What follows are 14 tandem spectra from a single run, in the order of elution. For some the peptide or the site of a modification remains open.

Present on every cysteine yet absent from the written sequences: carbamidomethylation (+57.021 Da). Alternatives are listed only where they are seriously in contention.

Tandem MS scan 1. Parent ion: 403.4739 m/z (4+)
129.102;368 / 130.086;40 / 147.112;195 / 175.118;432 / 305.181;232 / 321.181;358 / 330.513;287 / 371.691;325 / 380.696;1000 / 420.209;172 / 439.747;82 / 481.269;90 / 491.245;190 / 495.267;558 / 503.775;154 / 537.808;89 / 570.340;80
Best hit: KDRPRQPQLADGTK selected as M+1 (very likely)
Intensity explained: 43%
Precursor neutral mass: 1609.866 Da (M+1 peak)
Peak assignments: 147.112 (y1) | 305.181 (y3) | 420.209 (y4) | 491.245 (y5) | 439.747 (b7++) | 503.775 (b8++) | 129.102 (y1-H2O) | 130.086 (y1-NH3) | 495.267 (b8-NH3++)

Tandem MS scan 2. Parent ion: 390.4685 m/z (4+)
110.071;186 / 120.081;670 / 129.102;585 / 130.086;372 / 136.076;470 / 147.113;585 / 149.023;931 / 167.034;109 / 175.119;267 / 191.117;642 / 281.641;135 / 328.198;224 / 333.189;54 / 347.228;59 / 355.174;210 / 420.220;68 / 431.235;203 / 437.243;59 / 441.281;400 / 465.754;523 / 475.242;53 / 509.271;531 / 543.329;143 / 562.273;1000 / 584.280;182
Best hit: KAAGLTSGSARPN[+0.9840]TVK (very likely)
Mass error: -1.6 ppm
Intensity explained: 39%
Precursor neutral mass: 1557.845 Da
Peak assignments: 147.113 (y1) | 347.228 (y3) | 437.243 (y8++) | 465.754 (y9++) | 509.271 (y10++) | 328.198 (b4) | 441.281 (b5) | 129.102 (y1-H2O) | 130.086 (y1-NH3)

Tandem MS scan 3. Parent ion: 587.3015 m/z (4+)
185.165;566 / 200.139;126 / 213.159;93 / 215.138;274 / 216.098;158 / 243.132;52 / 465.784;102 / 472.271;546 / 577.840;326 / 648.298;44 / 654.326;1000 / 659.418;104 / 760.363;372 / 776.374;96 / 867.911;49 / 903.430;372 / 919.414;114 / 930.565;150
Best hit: VLSAGIATNPN[+0.9840]HRPQQDELER (likely)
Precursor neutral mass: 2345.177 Da
Peak assignments: 654.326 (y10++) | 760.363 (y12++) | 867.911 (y14++) | 903.430 (y15++) | 213.159 (b2) | 185.165 (a2) | 215.138 (internal EL-CO) | 216.098 (internal TN) | 243.132 (internal EL)

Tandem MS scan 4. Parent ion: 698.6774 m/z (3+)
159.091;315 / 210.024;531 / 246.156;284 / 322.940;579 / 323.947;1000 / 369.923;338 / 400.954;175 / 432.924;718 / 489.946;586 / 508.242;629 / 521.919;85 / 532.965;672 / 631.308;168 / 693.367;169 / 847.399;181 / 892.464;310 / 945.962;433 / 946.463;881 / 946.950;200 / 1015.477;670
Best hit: TTPALRDHWPAGEAEAQSR selected as M+1 (toss-up)
Precursor neutral mass: 2093.010 Da (M+1 peak)
Peak assignments: 847.399 (y8) | 1015.477 (y10) | 508.242 (y10++) | 945.962 (y17++) | 892.464 (b8) | 159.091 (W immonium) | 946.463 (y17++ M+1)

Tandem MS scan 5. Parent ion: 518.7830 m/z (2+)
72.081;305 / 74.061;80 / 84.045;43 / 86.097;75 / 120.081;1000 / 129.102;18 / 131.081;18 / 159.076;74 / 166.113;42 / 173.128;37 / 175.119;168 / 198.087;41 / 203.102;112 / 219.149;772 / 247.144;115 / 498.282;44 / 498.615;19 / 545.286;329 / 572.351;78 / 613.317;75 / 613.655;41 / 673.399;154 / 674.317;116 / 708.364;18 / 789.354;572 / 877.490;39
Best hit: ASGFTGQLVR selected as M+1 (very likely)
Intensity explained: 47%
Precursor neutral mass: 1035.551 Da (M+1 peak)
Peak assignments: 175.119 (y1) | 572.351 (y5) | 673.399 (y6) | 877.490 (y8) | 159.076 (b2) | 198.087 (b3-H2O) | 131.081 (a2) | 72.081 (V immonium) | 74.061 (T immonium) | 84.045 (Q-NH3 immonium) | 86.097 (L/I immonium) | 120.081 (F immonium)

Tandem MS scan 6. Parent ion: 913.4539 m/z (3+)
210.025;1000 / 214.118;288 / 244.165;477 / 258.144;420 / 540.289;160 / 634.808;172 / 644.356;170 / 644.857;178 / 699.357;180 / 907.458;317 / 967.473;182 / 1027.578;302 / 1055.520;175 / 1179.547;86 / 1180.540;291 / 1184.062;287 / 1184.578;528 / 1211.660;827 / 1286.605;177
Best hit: SLGIAADFHEKHDVHIHMPEGATPK selected as M+1 (very likely)
Intensity explained: 33%
Precursor neutral mass: 2737.340 Da (M+1 peak)
Peak assignments: 244.165 (y2) | 699.357 (y7) | 967.473 (y9) | 1055.520 (y18++) | 1184.062 (y21++) | 258.144 (b3) | 907.458 (prec-NH3+++)

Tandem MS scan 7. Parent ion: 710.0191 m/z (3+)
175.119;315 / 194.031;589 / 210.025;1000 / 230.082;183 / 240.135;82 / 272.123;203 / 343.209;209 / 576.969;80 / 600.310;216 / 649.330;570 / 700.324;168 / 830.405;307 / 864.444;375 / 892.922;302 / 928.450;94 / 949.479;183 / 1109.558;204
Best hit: GRDEAARELLADTEGAEAPR selected as M+1 (very likely)
Intensity explained: 44%
Precursor neutral mass: 2127.035 Da (M+1 peak)
Peak assignments: 175.119 (y1) | 343.209 (y3) | 600.310 (y6) | 830.405 (y8) | 649.330 (b12++) | 892.922 (b17++) | 928.450 (b18++) | 272.123 (internal EAA)

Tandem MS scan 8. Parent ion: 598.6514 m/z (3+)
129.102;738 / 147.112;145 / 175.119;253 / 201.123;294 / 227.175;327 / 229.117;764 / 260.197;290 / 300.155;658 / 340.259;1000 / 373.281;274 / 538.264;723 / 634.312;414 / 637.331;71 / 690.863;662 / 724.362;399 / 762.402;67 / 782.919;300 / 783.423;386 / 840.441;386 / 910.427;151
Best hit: IDAILSSMSITDDRKK selected as M+1 (very likely)
Intensity explained: 62%
Precursor neutral mass: 1792.932 Da (M+1 peak)
Peak assignments: 147.112 (y1) | 762.402 (y6) | 634.312 (y11++) | 690.863 (y12++) | 782.919 (y14++) | 840.441 (y15++) | 229.117 (b2) | 300.155 (b3) | 129.102 (y1-H2O) | 201.123 (a2) | 227.175 (internal IL) | 783.423 (y14++ M+1)

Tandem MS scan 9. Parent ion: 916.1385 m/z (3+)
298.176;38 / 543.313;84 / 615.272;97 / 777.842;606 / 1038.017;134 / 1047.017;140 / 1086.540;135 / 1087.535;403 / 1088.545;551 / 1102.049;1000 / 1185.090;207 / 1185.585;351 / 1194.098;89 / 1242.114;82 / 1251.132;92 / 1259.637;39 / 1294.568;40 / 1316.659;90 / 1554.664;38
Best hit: ASINNDPHSPLLPLHPENAGQPSLVGA selected as M+1 (toss-up)
Precursor neutral mass: 2745.394 Da (M+1 peak)
Peak assignments: 543.313 (y6) | 615.272 (b6) | 1259.637 (b12) | 1038.017 (b20++) | 1102.049 (b21++) | 1194.098 (b23++) | 1185.090 (b23-H2O++) | 1185.585 (b23-NH3++) | 1242.114 (b24-NH3++) | 298.176 (internal SPL)

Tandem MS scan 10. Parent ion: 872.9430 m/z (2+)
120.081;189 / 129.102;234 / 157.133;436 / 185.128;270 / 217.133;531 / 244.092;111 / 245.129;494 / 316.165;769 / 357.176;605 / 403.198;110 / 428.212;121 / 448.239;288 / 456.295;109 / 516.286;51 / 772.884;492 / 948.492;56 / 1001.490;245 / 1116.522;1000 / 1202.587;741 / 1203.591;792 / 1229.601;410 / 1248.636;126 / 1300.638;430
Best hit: ISPFALN[+0.9840]SFYGVSVDK (very likely)
Mass error: -0.3 ppm
Intensity explained: 49%
Precursor neutral mass: 1743.871 Da
Peak assignments: 448.239 (y4) | 1001.490 (y9) | 1116.522 (y10) | 1229.601 (y11) | 1300.638 (y12) | 772.884 (y14++) | 516.286 (b5) | 129.102 (y1-H2O) | 316.165 (internal PFA) | 403.198 (internal SPFA) | 120.081 (F immonium)

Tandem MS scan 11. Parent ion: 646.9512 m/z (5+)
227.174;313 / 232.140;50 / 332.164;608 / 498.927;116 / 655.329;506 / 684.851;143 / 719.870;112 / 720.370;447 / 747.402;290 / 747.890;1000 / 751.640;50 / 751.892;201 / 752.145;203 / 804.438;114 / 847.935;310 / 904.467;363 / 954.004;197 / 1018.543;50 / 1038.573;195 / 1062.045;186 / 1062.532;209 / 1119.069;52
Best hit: LLLEEREQLAQVLNIARDEDLLSQQHR selected as M+1 (toss-up)
Precursor neutral mass: 3229.720 Da (M+1 peak)
Peak assignments: 655.329 (y5) | 847.935 (y14++) | 904.467 (y15++) | 954.004 (y16++) | 227.174 (b2)

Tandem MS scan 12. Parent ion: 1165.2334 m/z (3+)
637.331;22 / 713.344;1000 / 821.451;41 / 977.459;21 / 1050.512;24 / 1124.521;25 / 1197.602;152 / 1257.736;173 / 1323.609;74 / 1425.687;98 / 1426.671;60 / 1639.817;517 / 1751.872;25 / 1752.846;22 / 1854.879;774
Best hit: VNEQGIIEDAKFKTYGCGSAIASSSLATEWMK selected as M+2 (toss-up)
Precursor neutral mass: 3492.678 Da (M+2 peak)
Peak assignments: 1050.512 (y29+++) | 1639.817 (y30++) | 1197.602 (b11) | 977.459 (b17++)

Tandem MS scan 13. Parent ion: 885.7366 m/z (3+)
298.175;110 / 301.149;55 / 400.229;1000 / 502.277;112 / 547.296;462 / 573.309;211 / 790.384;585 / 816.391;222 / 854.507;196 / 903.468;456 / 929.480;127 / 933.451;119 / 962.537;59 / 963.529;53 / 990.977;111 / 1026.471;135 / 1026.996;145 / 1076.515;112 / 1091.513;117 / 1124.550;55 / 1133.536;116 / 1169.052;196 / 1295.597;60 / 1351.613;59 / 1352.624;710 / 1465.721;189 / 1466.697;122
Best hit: EYDEWVIDGLDDLSACSLAAQQR selected as M+1 (toss-up)
Precursor neutral mass: 2654.188 Da (M+1 peak)
Peak assignments: 502.277 (y4) | 573.309 (y5) | 933.451 (y8) | 1091.513 (y10)

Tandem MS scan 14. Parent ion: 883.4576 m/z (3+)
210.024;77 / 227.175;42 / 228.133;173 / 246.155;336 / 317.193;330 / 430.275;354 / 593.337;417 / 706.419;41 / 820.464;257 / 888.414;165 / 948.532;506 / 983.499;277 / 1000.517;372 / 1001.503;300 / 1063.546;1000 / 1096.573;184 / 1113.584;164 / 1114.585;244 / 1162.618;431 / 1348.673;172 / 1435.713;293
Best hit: LN[+0.9840]GMGLSDVLIVSDAVDQNLYLAAR (long shot)
Precursor neutral mass: 2647.351 Da
Peak assignments: 246.155 (y2) | 317.193 (y3) | 430.275 (y4) | 593.337 (y5) | 706.419 (y6) | 820.464 (y7) | 948.532 (y8) | 1063.546 (y9) | 1162.618 (y10) | 1348.673 (y12) | 1435.713 (y13) | 888.414 (b9) | 1001.503 (b10) | 1114.585 (b11) | 983.499 (b10-H2O) | 1096.573 (b11-H2O) | 227.175 (internal LI) | 228.133 (internal NL)

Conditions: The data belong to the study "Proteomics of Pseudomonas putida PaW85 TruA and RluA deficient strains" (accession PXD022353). The sample comes from Pseudomonas putida KT2440. Experimental condition: strain: PaW85 (KT2440 isogenic); material: whole cells; genotype: truA deletion; medium: M9 glucose + casamino acids; time: mid-log phase. The digesting enzyme was trypsin. Data were collected on LTQ Orbitrap XL.